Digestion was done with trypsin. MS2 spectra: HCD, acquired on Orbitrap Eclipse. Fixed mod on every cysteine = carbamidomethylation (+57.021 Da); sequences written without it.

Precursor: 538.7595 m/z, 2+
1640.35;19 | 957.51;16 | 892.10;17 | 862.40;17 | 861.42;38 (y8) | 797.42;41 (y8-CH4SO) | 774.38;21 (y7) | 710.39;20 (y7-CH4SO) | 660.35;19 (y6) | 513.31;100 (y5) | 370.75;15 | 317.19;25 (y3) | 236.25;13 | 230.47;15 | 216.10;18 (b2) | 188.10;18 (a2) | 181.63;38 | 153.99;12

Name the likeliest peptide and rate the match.
NTSNM[+15.9949]PVAAR
Reliability: almost certain, 99%

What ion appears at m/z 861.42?
The peak at m/z 861.42 belongs to y8, i.e. the last 8 residues (SNMPVAAR), charge 1+.

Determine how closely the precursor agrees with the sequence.
The error is -3.3 ppm relative to the theoretical m/z of 538.7613.

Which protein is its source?
V-type proton ATPase catalytic subunit A (VMA1, P17255), residues 775 to 784.